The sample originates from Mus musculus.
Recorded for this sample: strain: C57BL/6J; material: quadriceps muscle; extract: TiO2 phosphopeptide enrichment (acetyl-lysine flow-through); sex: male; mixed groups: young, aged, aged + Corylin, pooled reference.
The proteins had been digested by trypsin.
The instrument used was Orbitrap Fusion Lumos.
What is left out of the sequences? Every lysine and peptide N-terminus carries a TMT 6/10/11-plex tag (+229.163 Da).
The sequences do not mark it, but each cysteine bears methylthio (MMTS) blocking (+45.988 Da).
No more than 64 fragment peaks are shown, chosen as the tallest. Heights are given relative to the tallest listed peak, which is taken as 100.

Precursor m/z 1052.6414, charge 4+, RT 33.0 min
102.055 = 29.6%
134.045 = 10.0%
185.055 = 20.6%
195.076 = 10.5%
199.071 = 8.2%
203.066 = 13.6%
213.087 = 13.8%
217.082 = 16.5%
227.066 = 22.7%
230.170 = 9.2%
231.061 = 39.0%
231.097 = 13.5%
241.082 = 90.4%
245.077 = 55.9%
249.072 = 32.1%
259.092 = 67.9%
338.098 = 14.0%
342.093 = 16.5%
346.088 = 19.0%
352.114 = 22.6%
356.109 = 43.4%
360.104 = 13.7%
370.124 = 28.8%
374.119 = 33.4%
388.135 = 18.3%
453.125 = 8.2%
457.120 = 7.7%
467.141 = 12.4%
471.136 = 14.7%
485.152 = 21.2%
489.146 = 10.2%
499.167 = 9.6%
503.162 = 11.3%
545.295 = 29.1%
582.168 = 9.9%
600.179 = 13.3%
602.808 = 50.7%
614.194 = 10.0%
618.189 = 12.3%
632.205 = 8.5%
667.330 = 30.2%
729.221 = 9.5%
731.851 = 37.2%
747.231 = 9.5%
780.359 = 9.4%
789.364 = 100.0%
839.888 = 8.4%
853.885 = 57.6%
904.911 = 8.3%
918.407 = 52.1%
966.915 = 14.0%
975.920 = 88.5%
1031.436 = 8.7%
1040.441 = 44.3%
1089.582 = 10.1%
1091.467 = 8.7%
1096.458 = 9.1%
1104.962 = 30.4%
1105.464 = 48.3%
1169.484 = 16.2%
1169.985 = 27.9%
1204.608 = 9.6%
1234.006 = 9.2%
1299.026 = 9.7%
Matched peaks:
* 134.05 = y1 +D
* 249.07 = y2 +D
* 1089.58 = b5
* 545.30 = b5²⁺
* 1204.61 = b6 +D
* 602.81 = b6²⁺
* 667.33 = b7²⁺ +E
* 731.85 = b8²⁺ +E
* 789.36 = b9²⁺ +D
* 853.89 = b10²⁺ +E
* 918.41 = b11²⁺ +E
* 975.92 = b12²⁺ +D
* 1040.44 = b13²⁺ +E
* 1104.96 = b14²⁺ +E
* 1169.48 = b15²⁺ +E
* 1234.01 = b16²⁺ +E
* 231.06 = y2-H2O
* 346.09 = y3-H2O
* 780.36 = b9-H2O²⁺
* 966.92 = b12-H2O²⁺
* 1031.44 = b13-H2O²⁺
* 1096.46 = b14-NH3²⁺
* 217.08 = ED-CO internal
* 227.07 = ED-H2O internal
* 231.10 = EE-CO internal
* 241.08 = EE-H2O internal
* 245.08 = ED internal
* 259.09 = EE internal
* 342.09 = EDD-H2O internal
* 356.11 = EED-H2O internal
* 360.10 = EDD internal
* 370.12 = EEE-H2O internal
* 374.12 = EED internal
* 388.14 = EEE internal
* 489.15 = EEDD internal
* 503.16 = EEED internal
* 102.06 = imm E
* 230.17 = tag ion
* 1105.46 = b14²⁺ iso1
* 1169.99 = b15²⁺ iso1
Best hit: KEEEDDEEDEEDEEEEEEEEDEDEEEDDDD, 0.90
Modifications: only the fixed ones
Elemental formula: C157[13C]8H237N33[15N]2O93
Theoretical neutral mass: 4206.5101 Da
Precursor error: +6.3 ppm
Matched intensity: 82%
Backbone bonds with an ion: 14 of 29
Source protein: High mobility group protein B1 (Hmgb1, P63158)
Measured neutral mass: 4206.536 Da
Cleavage: one end was not made by the enzyme
Order not fixed by the main ion series: K1-D5, E17-D28